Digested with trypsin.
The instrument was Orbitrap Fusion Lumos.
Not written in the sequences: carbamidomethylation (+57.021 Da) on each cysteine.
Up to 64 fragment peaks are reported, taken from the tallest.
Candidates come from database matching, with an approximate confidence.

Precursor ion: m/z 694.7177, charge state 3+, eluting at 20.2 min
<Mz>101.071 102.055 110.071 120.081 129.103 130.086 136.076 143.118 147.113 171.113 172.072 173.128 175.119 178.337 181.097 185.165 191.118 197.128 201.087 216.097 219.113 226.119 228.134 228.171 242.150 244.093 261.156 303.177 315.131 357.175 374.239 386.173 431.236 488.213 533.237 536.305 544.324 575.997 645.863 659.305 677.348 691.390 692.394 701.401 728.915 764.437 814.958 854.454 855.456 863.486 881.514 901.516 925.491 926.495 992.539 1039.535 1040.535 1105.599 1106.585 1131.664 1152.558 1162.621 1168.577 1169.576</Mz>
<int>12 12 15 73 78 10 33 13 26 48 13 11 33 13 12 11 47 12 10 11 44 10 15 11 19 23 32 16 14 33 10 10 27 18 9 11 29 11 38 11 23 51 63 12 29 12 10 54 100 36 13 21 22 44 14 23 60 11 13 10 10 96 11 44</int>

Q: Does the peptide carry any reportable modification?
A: Modifications to report: none.

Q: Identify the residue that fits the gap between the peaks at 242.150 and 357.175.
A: For a gap of 115.025, the match is aspartate (D), with residue mass 115.027.

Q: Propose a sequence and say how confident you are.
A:
  LGADPTAPDIHLGHTVILNK	99%

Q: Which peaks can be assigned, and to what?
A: 110.071 [Imm-H], 129.103 [y1-H2O], 130.086 [y1-NH3], 143.118 [a2], 147.113 [y1], 171.113 [b2], 242.150 [b3], 261.156 [y2], 357.175 [b4], 374.239 [y3], 728.915 [y13++], 764.437 [y14++], 814.958 [y15++], 863.486 [y16++], 881.514 [y8], 1131.664 [y10]
Probable second peptide in the scan: FAENAYFIQQR/2 at m/z 693.84, with 175.119 [y1], 219.113 [b2], 303.177 [y2], 431.236 [y3], 533.237 [b5], 544.324 [y4], 691.390 [y5], 854.454 [y6], 925.491 [y7], 1039.535 [y8], 1168.577 [y9]